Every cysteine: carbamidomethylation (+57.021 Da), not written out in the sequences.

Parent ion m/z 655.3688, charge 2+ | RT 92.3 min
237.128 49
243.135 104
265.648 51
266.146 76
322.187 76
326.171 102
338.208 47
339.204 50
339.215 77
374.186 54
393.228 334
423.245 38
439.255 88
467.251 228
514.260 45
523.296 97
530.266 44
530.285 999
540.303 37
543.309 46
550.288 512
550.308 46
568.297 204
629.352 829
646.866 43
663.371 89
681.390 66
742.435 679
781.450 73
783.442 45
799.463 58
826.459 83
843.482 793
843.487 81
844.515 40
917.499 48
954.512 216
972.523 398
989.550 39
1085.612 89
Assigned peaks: {"y2": 322.187, "y3": 393.228, "y4": 530.285, "y5": 629.352, "y6": 742.435, "y7": 843.482, "y8": 972.523, "y9": 1085.612, "y9 2+": 543.309, "b3": 338.208, "b4": 467.251, "b5": 568.297, "b6": 681.390, "b8": 917.499, "y7-NH3": 826.459, "y8-H2O": 954.512, "b5-H2O": 550.288, "b6-H2O": 663.371, "a4": 439.255, "a5": 540.303, "int LE": 243.135}
Best candidate: (pyro)-QILETLVHAFR (secure)
Modified residues: cyclisation to pyroglutamate on the N-terminus; Molecular formula: C61H96N16O16; Precursor neutral mass: 1308.723 Da; Order not fixed by the main ion series: Q1-I2, F10-R11

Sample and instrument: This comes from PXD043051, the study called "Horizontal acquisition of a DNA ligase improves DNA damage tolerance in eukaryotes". organism=Adineta vaga. Recorded for this sample: material: whole animal soluble protein extract. The protease here was trypsin. Mass spectrometer: timsTOF Pro.